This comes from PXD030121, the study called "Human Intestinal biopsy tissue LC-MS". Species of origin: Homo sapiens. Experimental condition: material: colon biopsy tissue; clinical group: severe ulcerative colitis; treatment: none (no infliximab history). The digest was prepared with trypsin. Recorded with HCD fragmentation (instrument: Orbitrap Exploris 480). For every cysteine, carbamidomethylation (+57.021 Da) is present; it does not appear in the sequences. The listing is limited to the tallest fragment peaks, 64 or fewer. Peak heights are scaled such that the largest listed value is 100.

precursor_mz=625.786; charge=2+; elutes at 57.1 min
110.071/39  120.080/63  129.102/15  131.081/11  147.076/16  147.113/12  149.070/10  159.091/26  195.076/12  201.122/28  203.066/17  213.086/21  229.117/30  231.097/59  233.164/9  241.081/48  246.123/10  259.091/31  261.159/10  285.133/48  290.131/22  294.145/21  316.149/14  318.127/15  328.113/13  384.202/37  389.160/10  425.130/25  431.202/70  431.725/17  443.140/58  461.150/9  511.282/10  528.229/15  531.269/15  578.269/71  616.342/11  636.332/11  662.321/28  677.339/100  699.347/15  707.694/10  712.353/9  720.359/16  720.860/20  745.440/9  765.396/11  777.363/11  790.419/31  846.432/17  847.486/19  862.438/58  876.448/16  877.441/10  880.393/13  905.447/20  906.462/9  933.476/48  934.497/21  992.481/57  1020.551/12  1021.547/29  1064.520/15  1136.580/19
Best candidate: EESDIVFHFQ, probability 99%
Theoretical neutral mass: 1249.5615 Da
Protein: Galectin-10 (CLC, Q05315)
Location: 46-55
Species: Homo sapiens
Precursor neutral mass: 1249.557 Da
Termini: one end was not made by the enzyme
Peaks accounted for: 110.071 [imm. H] | 120.080 [imm. F] | 147.076 [y1] | 201.122 [DI-CO internal] | 203.066 [SD internal] | 229.117 [DI internal] | 231.097 [a2] | 241.081 [b2-H2O] | 259.091 [b2] | 285.133 [FH internal] | 294.145 [y2] | 316.149 [SDI internal] | 318.127 [a3] | 328.113 [b3-H2O] | 384.202 [VFH internal] | 431.202 [y3] | 443.140 [b4-H2O] | 461.150 [b4] | 531.269 [VFHF internal] | 578.269 [y4] | 677.339 [y5] | 790.419 [y6] | 905.447 [y7] | 992.481 [y8]